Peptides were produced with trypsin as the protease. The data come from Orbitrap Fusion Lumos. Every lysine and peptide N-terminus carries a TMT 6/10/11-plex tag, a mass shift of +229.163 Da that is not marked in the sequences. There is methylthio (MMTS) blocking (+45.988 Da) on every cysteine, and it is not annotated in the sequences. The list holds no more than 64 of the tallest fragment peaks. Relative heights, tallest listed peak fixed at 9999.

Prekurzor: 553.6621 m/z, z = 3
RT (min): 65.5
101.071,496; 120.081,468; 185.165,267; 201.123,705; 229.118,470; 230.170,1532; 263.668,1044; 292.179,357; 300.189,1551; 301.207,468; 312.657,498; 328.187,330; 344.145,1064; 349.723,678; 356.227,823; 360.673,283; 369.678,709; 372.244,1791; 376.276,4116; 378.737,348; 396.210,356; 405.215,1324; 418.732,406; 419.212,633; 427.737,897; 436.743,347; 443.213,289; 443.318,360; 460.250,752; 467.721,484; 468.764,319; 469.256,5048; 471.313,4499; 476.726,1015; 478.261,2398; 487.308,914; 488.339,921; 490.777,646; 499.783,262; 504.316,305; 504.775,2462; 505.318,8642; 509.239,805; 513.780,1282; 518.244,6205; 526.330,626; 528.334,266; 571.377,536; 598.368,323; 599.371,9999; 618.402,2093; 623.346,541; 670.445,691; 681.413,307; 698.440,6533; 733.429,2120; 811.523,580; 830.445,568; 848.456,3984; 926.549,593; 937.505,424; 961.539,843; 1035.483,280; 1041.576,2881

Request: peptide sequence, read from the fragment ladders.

Neutral mass 1657.964 Da (precursor m/z 553.6621, 3+).

With water plus a proton (19.018) as the starting point, the y ladder from the C-terminus reads:
y1 376.276: +357.258 = K(+229.16)
y2 505.318: +129.042 = E
y3 618.402: +113.084 = L/I
y4 733.429: +115.027 = D
y5 848.456: +115.027 = D
y6 961.539: +113.083 = L/I
Last y ion to MH+: 697.43 = an unread stretch

b ions read from the N-terminal end; the starting point is a proton (1.007):
b1 301.207: +300.200 = A with the terminal +229.16
b2 372.244: +71.037 = A
b3 471.313: +99.069 = V
b4 599.371: +128.058 = Q
b5 698.440: +99.069 = V
b6 811.523: +113.083 = L/I
b7 926.549: +115.026 = D
b8 1041.576: +115.027 = D
End of the b ladder to MH+ - H2O: 599.39 = an unread stretch

The peptide comes out as AAVQVLDDIEK, calculated mass 1657.966 Da. The mass differences alone cannot distinguish L from I.

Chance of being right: 0.99
Fragment assignments: 376.276 (y1) | 505.318 (y2) | 618.402 (y3) | 733.429 (y4) | 848.456 (y5) | 961.539 (y6) | 301.207 (b1) | 372.244 (b2) | 471.313 (b3) | 599.371 (b4) | 698.440 (b5) | 811.523 (b6) | 926.549 (b7) | 1041.576 (b8) | 487.308 (y2-H2O) | 830.445 (y5-H2O) | 681.413 (b5-NH3) | 443.318 (a3) | 571.377 (a4) | 670.445 (a5) | 201.123 (int. LD-CO) | 229.118 (int. LD) | 328.187 (int. VLD) | 344.145 (int. LDD) | 443.213 (int. VLDD) | 101.071 (Imm-Q) | 230.170 (cleaved tag)